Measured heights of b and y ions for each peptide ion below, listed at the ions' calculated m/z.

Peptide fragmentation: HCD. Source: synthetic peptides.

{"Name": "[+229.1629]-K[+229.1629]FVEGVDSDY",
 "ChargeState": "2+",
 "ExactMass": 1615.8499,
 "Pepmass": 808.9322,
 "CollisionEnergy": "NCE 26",
 "MZ": [718.395, 617.366, 559.852, 660.882, 510.318, 833.565, 962.608, 1118.697, 587.428, 1019.629, 1233.724, 297.108, 734.497, 182.081, 784.300, 499.167, 655.257, 1435.783],
 "abundance": [100, 72, 19, 15, 7, 6, 6, 5, 4, 4, 4, 3, 3, 2, 2, 1, 1, 1],
 "annotation": ["b9++", "b7++", "b6++", "b8++", "b5++", "b3+", "b4+", "b6+", "b1+", "b5+", "b7+", "y2+", "b2+", "y1+", "y7+", "y4+", "y6+", "b9+"]}

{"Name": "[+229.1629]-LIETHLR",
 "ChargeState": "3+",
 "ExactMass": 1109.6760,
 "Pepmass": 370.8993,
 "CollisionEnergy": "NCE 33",
 "MZ": [343.254, 288.203, 456.338, 213.135, 425.262, 175.119, 585.381, 526.310, 263.658, 655.352, 686.429, 768.436],
 "abundance": [100, 60, 55, 44, 39, 36, 30, 23, 14, 9, 5, 3],
 "annotation": ["b1+", "y2+", "b2+", "y3++", "y3+", "y1+", "b3+", "y4+", "y4++", "y5+", "b4+", "y6+"]}

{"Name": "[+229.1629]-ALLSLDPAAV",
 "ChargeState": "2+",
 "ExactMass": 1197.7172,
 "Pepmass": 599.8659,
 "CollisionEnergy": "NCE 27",
 "MZ": [842.518, 357.213, 189.123, 1010.608, 727.492, 527.375, 614.407, 118.086, 1081.646, 414.291, 472.240],
 "abundance": [100, 23, 14, 14, 11, 8, 8, 3, 3, 2, 2],
 "annotation": ["b6+", "y4+", "y2+", "b8+", "b5+", "b3+", "b4+", "y1+", "b9+", "b2+", "y5+"]}

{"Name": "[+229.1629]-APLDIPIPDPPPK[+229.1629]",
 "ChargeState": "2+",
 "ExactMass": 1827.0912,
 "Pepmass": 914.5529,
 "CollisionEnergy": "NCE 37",
 "MZ": [667.434, 626.371, 570.381, 301.207, 473.328, 739.455, 376.276, 1161.672, 949.592, 511.344, 836.508, 398.260, 879.514, 440.260, 1089.651],
 "abundance": [100, 68, 35, 31, 30, 18, 16, 7, 5, 4, 4, 2, 2, 1, 1],
 "annotation": ["y4+", "b4+", "y3+", "b1+", "y2+", "b5+", "y1+", "b9+", "b7+", "b3+", "b6+", "b2+", "y6+", "y6++", "y8+"]}

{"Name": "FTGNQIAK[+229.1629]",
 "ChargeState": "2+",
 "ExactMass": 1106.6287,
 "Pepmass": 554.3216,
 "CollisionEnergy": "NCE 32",
 "MZ": [447.313, 560.397, 376.276, 688.456, 859.520, 249.123, 420.188, 548.246, 802.498],
 "abundance": [100, 47, 26, 15, 12, 9, 7, 7, 2],
 "annotation": ["y2+", "y3+", "y1+", "y4+", "y6+", "b2+", "b4+", "b5+", "y5+"]}

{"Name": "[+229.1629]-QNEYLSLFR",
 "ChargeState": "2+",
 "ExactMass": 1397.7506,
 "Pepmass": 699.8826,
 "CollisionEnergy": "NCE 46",
 "MZ": [601.314, 175.119, 764.378, 358.229, 472.272, 877.462, 798.451, 322.187, 964.494, 522.303, 635.388, 1041.536, 435.271, 927.493],
 "abundance": [100, 79, 61, 34, 34, 20, 16, 12, 12, 10, 8, 7, 5, 4],
 "annotation": ["b3+", "y1+", "b4+", "b1+", "b2+", "b5+", "y6+", "y2+", "b6+", "y4+", "y5+", "y8+", "y3+", "y7+"]}

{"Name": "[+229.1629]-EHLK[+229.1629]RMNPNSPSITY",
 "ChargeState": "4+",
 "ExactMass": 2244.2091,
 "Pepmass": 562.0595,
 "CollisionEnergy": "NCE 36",
 "MZ": [617.342, 182.081, 283.129, 555.980, 925.509, 526.969, 588.331, 655.036, 833.467, 789.951, 456.604, 684.403, 359.213, 688.719, 496.272, 881.993, 483.810, 488.955, 732.929, 982.051],
 "abundance": [100, 75, 47, 34, 22, 17, 16, 11, 8, 6, 5, 5, 4, 3, 2, 2, 1, 1, 1, 1],
 "annotation": ["b12+++", "y1+", "y2+", "b10+++", "b12++", "b9+++", "b11+++", "b13+++", "b10++", "b9++", "b7+++", "b7++", "b1+", "b14+++", "b2+", "b11++", "b4++", "b8+++", "b8++", "b13++"]}

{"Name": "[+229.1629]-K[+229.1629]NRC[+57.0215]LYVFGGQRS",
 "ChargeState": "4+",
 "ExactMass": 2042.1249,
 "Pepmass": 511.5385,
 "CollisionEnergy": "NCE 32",
 "MZ": [504.252, 431.922, 651.321, 647.379, 464.944, 696.913, 513.967, 377.567, 447.231, 565.847, 750.389, 532.974, 326.164, 339.872, 594.668, 286.529, 294.218, 429.290, 551.982, 770.447, 106.050, 913.453, 390.210, 509.305, 262.151, 587.428, 827.469, 252.630],
 "abundance": [100, 85, 78, 60, 59, 37, 22, 18, 18, 18, 18, 17, 11, 10, 7, 5, 5, 5, 5, 5, 4, 4, 3, 3, 2, 2, 2, 1],
 "annotation": ["y5+", "b6+++", "y6+", "b6++", "b7+++", "b7++", "b8+++", "b5+++", "y4+", "b5++", "y7+", "b9+++", "y6++", "b4+++", "b11+++", "b3+++", "b1++", "b3++", "b10+++", "b8++", "y1+", "y8+", "y3+", "b4++", "y2+", "b1+", "b10++", "y5++"]}